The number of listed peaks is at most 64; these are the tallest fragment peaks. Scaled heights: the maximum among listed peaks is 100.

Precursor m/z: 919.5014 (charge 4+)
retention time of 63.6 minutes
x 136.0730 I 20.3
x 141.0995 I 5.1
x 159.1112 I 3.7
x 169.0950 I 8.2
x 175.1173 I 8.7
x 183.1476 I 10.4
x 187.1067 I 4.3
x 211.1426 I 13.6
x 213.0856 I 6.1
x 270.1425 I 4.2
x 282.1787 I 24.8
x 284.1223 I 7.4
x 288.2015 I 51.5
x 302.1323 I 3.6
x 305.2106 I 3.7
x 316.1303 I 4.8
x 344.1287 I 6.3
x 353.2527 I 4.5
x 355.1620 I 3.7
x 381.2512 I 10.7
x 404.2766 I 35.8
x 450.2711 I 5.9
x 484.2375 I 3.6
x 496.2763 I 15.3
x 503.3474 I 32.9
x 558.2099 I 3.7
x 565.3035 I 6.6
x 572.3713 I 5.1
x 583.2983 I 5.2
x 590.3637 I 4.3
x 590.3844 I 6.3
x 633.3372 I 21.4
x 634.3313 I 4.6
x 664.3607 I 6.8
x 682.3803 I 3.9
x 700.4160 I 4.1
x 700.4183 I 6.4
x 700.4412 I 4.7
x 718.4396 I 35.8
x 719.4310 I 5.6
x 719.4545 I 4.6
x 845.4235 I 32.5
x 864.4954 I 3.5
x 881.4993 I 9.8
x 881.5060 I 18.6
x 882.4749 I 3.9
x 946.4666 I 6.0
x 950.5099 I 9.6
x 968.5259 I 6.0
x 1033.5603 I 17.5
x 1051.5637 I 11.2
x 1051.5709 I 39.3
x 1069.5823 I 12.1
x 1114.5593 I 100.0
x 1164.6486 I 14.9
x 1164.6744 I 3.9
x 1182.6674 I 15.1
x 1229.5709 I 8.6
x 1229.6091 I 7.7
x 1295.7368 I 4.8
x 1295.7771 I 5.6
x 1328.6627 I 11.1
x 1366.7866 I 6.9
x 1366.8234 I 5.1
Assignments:
immonium Y: 136.07
internal VS-CO: 159.11
internal AP: 169.10
y1: 175.12
internal PL-CO: 183.15
internal VS: 187.11
internal PL: 211.14
internal DP: 213.09
internal PAT: 270.14
internal LAP: 282.18
internal DPA: 284.12
y2: 288.20
internal VDS: 302.13
cleaved tag: 305.21
internal PDM: 344.13
internal PLAV: 381.25
b1: 404.28
internal PLAVD: 496.28
b2: 503.35
b3-H2O: 572.37
b3: 590.38
y5: 633.34
b4-H2O: 700.42
b4: 718.44
y7: 845.42
b5: 881.51
y8: 946.47
b6-H2O: 950.51
b6: 968.53
b7-H2O: 1051.57
b7: 1069.58
y10: 1114.56
b8-H2O: 1164.65
b8: 1182.67
y11: 1229.57
b9: 1295.74
y12: 1328.66
b10: 1366.79
Match: [iTRAQ8plex]-VVSQYSTLLAPLAVDSVLSVVDPATPDMVDLR
How sure: 0.99
Lower-ranked matches: none
Modifications: an iTRAQ 8-plex tag on the N-terminus
Precursor mass error: -0.8 ppm
Bonds covered: 18 of 31
Residues whose order the peaks leave open: P11-V20, P23-A24, P26-D27, M28-D30

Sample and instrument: Organism: Arachis hypogaea. Conditions of this sample: run type: fraction series; material: shell; extract: high-pH reversed-phase peptide fraction; itraq channels: mixed treatment conditions. The peptides result from digestion with trypsin. The mass spectrometer used for acquisition was TripleTOF 5600.